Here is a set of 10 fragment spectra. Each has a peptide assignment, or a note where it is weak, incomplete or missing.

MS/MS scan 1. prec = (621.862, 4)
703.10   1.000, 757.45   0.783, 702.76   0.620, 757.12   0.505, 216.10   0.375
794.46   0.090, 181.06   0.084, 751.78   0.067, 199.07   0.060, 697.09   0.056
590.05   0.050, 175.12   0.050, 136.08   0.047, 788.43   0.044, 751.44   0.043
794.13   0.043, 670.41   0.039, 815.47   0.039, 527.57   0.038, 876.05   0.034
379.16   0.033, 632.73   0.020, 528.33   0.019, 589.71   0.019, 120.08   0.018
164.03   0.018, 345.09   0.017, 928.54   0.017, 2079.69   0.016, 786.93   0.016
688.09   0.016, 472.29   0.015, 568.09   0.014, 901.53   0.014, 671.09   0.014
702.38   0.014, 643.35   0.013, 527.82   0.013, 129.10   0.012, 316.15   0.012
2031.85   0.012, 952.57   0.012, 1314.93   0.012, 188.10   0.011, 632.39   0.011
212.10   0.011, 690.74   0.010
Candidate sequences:
  SQYPNQPTRFGKLLLRLPSLR - fairly confident, 90%
Labelled peaks: y1 at 175.12 | y4 at 472.29 | y15(3+) at 589.71 | y16(3+) at 632.39 | y17(3+) at 670.41 | y18(3+) at 702.76 | y19(3+) at 757.12 | y19(4+) at 568.09 | b2 at 216.10 | b3 at 379.16 | b2-NH3 at 199.07 | a2 at 188.10 | int(PN) at 212.10 | imm. F at 120.08 | imm. Y at 136.08 | y16(3+) isotope at 632.73 | y18(3+) isotope at 703.10 | y19(3+) isotope at 757.45

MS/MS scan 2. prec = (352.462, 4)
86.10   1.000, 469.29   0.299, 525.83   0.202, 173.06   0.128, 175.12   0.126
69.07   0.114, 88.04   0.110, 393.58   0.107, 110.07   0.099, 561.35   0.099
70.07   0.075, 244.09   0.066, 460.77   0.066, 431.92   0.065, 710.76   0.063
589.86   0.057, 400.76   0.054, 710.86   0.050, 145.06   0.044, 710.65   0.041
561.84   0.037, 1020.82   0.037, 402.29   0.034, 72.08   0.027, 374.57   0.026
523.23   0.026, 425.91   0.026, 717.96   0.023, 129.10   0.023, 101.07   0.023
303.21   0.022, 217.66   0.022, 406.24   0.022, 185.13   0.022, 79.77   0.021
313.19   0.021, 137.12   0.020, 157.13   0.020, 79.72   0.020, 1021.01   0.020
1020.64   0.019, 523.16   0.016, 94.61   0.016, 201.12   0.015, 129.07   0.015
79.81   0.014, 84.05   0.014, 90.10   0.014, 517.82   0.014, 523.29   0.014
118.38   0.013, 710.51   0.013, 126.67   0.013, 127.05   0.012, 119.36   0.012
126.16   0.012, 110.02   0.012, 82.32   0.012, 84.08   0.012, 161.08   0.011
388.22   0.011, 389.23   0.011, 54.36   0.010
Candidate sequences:
  IDGALHRELVKR - confident, 99%
Labelled peaks: y1 at 175.12 | y2 at 303.21 | y3 at 402.29 | y6(2+) at 400.76 | y7(2+) at 469.29 | y7(3+) at 313.19 | y8(2+) at 525.83 | y9(2+) at 561.35 | y9(3+) at 374.57 | y10(2+) at 589.86 | y10(3+) at 393.58 | y11(3+) at 431.92 | y7-NH3(2+) at 460.77 | a2 at 201.12 | int(GA-CO) at 101.07 | int(GA) at 129.07 | int(DG-CO) at 145.06 | int(AL-CO) at 157.13 | int(DG) at 173.06 | int(AL) at 185.13 | int(DGA) at 244.09 | imm. V at 72.08 | imm. E-H2O at 84.05 | imm. K-NH3 at 84.08 | imm. L/I at 86.10 | imm. D at 88.04 | imm. H at 110.07

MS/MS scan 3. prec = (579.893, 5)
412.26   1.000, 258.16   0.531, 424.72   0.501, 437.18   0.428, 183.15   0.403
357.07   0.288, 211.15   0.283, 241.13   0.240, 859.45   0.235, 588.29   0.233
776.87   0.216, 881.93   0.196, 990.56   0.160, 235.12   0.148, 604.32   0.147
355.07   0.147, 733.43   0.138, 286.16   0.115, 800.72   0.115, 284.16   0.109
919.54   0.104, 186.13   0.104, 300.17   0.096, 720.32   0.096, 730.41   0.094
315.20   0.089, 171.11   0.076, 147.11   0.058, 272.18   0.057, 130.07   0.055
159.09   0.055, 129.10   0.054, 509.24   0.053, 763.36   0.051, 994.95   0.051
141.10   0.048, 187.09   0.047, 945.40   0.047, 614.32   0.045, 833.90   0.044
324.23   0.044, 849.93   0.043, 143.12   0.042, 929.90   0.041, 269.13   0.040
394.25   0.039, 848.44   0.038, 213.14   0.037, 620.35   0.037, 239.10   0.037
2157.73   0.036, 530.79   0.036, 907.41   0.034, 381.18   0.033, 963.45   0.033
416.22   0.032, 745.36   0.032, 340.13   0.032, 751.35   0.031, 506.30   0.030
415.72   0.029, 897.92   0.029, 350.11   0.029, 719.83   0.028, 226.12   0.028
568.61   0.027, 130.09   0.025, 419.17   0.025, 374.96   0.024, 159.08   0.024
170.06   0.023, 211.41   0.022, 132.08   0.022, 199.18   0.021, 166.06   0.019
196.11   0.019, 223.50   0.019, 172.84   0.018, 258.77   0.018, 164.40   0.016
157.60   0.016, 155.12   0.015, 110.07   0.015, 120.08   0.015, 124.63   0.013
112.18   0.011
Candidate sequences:
  WVPLLSGTM(+15.99)ADHSKPQAPDPHSDPPAK - fairly confident, 90%
Labelled peaks: y1 at 147.11 | y3 at 315.20 | y4 at 412.26 | y6 at 614.32 | y8 at 848.44 | y8(2+) at 424.72 | y9 at 963.45 | y23(3+) at 800.72 | b2 at 286.16 | y1-H2O at 129.10 | y1-NH3 at 130.09 | y4-H2O at 394.25 | y8-H2O(2+) at 415.72 | a2 at 258.16 | int(PLL) at 324.23 | int(DHS) at 340.13 | int(DPHS) at 437.18 | int(PQAPD) at 509.24 | imm. H at 110.07 | imm. W at 159.09

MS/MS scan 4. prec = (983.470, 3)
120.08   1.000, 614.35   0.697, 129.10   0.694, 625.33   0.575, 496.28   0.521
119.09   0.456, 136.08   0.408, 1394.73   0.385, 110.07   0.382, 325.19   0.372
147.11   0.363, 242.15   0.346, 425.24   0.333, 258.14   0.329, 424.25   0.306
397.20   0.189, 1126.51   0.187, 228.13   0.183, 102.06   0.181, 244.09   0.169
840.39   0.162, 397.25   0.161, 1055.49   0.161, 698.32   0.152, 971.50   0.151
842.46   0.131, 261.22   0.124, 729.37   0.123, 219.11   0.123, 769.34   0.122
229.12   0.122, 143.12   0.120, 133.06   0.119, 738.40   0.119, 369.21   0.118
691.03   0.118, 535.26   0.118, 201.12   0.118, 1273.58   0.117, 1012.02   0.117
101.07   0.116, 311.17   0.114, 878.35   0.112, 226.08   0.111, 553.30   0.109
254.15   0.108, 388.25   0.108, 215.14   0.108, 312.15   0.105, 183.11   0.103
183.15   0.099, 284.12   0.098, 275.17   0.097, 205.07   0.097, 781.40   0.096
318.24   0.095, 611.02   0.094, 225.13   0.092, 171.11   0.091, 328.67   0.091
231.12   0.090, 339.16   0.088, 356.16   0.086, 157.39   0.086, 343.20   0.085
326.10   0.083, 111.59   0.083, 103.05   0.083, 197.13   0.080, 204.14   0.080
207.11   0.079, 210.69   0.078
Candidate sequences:
  AGLTVSDVDIFEIN(+0.98)EAFASQAAYC(+57.02)VEK - leaning, 65%
  AGLTVSDVDIFEINEAFASQAAYC(+57.02)VEK at M+1 - doubtful, 25%
Labelled peaks, assuming the first: y1 at 147.11 | y4 at 535.26 | y5 at 698.32 | y6 at 769.34 | y7 at 840.39 | y9 at 1055.49 | y10 at 1126.51 | y11 at 1273.58 | b3 at 242.15 | b4 at 343.20 | b10 at 971.50 | y1-H2O at 129.10 | y2-H2O at 258.14 | b4-H2O at 325.19 | b5-H2O at 424.25 | a2 at 101.07 | imm. E at 102.06 | imm. F at 120.08 | imm. Y at 136.08

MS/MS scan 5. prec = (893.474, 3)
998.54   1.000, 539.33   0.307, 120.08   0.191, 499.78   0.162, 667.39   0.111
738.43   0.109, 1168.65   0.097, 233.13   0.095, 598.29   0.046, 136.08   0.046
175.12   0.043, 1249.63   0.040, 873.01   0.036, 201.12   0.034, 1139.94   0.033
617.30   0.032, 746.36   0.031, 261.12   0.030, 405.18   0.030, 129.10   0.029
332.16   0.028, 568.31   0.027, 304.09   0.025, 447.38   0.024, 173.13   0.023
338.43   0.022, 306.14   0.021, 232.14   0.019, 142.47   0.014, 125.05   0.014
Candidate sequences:
  GMN(+0.98)LTVFGGTVTAFLGIPYAQPPLGR - fairly confident, 90%
Labelled peaks: y1 at 175.12 | y2 at 232.14 | y5 at 539.33 | y6 at 667.39 | y7 at 738.43 | y9 at 998.54 | y9(2+) at 499.78 | y11 at 1168.65 | b6 at 617.30 | int(TV-CO) at 173.13 | int(TV) at 201.12 | int(PY-CO) at 233.13 | int(PY) at 261.12 | int(PYA) at 332.16 | imm. F at 120.08 | imm. Y at 136.08

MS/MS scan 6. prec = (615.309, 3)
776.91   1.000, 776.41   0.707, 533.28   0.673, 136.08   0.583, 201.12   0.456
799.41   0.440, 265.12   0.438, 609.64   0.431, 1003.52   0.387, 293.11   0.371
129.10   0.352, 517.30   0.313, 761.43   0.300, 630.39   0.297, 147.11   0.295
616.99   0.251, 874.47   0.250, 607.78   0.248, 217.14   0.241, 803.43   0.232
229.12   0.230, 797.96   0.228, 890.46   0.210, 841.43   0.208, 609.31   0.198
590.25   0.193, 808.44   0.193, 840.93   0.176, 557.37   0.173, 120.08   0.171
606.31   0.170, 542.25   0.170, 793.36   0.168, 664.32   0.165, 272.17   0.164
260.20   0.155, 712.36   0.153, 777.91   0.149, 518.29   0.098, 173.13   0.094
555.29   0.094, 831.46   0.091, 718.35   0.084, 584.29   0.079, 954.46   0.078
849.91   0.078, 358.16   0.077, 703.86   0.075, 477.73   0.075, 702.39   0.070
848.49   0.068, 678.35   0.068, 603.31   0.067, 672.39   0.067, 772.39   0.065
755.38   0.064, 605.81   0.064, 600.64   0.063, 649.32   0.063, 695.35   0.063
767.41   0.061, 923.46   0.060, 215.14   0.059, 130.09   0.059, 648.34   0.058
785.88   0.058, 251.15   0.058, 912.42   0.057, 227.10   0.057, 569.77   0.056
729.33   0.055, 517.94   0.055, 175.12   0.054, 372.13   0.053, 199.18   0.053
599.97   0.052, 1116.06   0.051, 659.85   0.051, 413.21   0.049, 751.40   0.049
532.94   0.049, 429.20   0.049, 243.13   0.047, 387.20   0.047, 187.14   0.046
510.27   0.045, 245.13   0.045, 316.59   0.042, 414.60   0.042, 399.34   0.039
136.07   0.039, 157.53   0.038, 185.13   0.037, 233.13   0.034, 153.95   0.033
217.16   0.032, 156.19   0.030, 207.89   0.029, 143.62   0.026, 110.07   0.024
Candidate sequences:
  YEKEKFEEMIQ(+0.98)QIK - tentative, 55%
  YEKEKFEEMIQQ(+0.98)IK - tentative, 45%
Labelled peaks, assuming the first: y1 at 147.11 | y2 at 260.20 | y4 at 517.30 | y5 at 630.39 | y6 at 761.43 | y7 at 890.46 | y11(2+) at 712.36 | y12(2+) at 776.41 | y12(3+) at 517.94 | y13(2+) at 840.93 | b2 at 293.11 | b5 at 678.35 | b6(2+) at 413.21 | b7 at 954.46 | b7(2+) at 477.73 | b8(2+) at 542.25 | b9(2+) at 607.78 | b10(2+) at 664.32 | y1-H2O at 129.10 | y1-NH3 at 130.09 | y11-NH3(2+) at 703.86 | y12-H2O(2+) at 767.41 | a2 at 265.12 | parent-H2O(3+) at 609.31 | parent-NH3(3+) at 609.64 | imm. F at 120.08 | imm. Y at 136.08 | y12(2+) isotope at 776.91 | y13(2+) isotope at 841.43

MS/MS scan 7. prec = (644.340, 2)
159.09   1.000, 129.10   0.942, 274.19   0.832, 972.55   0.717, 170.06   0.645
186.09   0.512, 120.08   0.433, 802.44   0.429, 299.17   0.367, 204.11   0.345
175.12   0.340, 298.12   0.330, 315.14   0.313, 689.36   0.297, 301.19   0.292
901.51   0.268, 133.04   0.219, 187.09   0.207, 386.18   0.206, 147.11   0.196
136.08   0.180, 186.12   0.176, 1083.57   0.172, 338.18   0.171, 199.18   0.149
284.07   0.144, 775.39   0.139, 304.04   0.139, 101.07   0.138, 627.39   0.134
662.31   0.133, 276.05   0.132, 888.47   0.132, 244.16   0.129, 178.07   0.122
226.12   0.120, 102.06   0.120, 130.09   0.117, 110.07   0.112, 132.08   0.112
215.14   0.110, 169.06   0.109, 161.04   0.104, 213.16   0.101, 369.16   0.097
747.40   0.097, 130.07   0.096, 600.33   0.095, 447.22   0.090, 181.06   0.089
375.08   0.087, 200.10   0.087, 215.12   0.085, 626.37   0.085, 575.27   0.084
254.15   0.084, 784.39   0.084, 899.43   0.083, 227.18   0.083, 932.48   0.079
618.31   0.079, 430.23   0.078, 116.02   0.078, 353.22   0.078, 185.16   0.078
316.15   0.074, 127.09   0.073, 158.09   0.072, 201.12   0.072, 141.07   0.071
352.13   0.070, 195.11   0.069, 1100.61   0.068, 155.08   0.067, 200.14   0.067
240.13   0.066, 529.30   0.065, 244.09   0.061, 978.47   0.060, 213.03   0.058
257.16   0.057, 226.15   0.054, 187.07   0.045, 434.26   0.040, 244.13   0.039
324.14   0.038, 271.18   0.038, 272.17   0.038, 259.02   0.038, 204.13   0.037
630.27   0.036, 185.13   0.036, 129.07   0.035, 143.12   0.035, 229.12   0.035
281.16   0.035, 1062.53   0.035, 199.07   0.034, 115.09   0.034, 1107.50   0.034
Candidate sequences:
  WQAVLAQTDVR at M+1 - fairly confident, 90%
Labelled peaks: y1 at 175.12 | y2 at 274.19 | y5 at 618.31 | y6 at 689.36 | y7 at 802.44 | y8 at 901.51 | y9 at 972.55 | y10 at 1100.61 | b2 at 315.14 | b3 at 386.18 | y1-NH3 at 158.09 | y2-NH3 at 257.16 | y10-NH3 at 1083.57 | b2-NH3 at 298.12 | b3-NH3 at 369.16 | int(QAV) at 299.17 | int(TDV) at 316.15 | imm. Q at 101.07 | imm. W at 159.09

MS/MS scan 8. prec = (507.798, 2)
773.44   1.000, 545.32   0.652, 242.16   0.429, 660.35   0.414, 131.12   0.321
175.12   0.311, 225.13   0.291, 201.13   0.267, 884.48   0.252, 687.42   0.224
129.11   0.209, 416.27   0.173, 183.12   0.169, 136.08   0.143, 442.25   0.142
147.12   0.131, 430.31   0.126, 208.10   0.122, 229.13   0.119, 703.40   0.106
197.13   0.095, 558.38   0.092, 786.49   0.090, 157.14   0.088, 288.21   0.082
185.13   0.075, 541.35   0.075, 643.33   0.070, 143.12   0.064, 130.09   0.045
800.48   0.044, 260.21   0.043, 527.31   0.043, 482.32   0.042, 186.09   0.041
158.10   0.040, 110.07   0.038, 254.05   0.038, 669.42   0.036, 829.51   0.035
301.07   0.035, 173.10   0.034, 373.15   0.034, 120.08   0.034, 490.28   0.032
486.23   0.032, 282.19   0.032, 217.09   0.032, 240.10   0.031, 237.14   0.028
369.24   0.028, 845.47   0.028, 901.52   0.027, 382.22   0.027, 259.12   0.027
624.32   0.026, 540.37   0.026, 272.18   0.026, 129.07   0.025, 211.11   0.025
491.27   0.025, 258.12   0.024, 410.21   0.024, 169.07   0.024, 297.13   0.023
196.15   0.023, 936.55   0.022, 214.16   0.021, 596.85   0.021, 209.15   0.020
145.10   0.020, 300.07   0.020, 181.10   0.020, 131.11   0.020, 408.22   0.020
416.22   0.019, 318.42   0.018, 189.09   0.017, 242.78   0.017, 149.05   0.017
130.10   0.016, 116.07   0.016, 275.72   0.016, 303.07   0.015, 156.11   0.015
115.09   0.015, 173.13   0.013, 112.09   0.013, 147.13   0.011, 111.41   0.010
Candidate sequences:
  QLLN(+0.98)ERIK - doubtful, 35%
Labelled peaks: y6 at 773.44

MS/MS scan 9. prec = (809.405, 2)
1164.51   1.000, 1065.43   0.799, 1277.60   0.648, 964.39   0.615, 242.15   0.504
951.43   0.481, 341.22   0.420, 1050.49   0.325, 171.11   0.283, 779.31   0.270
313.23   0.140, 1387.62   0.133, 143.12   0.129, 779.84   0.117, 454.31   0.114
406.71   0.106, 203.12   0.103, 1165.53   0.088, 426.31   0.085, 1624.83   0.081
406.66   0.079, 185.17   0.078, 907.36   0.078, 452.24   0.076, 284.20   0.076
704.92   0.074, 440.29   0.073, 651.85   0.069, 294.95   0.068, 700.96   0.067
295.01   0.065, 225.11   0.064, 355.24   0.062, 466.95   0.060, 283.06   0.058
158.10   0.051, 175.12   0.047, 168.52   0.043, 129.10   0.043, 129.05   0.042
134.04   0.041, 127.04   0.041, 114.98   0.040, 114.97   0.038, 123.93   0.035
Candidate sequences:
  GIAVIVTGQGEQ(+0.98)C(+57.02)ER - confident, 98%
Labelled peaks: y1 at 175.12 | y6 at 779.31 | y7 at 907.36 | y8 at 964.39 | y9 at 1065.43 | y10 at 1164.51 | y11 at 1277.60 | b2 at 171.11 | b3 at 242.15 | b4 at 341.22 | b5 at 454.31 | a2 at 143.12 | a4 at 313.23 | a5 at 426.31 | int(IAV) at 284.20

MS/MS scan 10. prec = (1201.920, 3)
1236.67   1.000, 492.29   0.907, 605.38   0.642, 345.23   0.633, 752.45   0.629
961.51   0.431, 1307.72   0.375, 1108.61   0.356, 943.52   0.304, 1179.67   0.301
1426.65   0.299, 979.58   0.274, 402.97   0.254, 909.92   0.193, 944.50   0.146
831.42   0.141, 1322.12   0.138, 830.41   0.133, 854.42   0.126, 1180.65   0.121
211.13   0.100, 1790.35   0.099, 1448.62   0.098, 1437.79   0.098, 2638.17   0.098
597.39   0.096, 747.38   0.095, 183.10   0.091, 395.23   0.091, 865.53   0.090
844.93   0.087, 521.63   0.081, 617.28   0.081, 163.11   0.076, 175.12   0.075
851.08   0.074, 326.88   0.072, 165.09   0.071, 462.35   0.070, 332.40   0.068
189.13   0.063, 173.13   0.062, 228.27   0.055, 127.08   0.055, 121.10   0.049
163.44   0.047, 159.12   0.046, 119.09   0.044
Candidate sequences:
  FMLNGALTIGTMDGANVEMAEEAGAENLFIFGLR at M+1 - tentative, 55%
  FMLNGALTIGTMDGAN(+0.98)VEMAEEAGAENLFIFGLR - doubtful, 30%
Labelled peaks, assuming the first: y1 at 175.12 | y3 at 345.23 | y4 at 492.29 | y5 at 605.38 | y6 at 752.45 | y7 at 865.53 | y8 at 979.58 | y9 at 1108.61 | y10 at 1179.67 | y11 at 1236.67 | y12 at 1307.72 | b7 at 747.38 | b9 at 961.51 | b6-NH3 at 617.28 | b8-H2O at 830.41 | b8-NH3 at 831.42 | b9-H2O at 943.52 | b9-NH3 at 944.50

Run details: organism=Homo sapiens. enzyme=trypsin. Fragmentation type: HCD.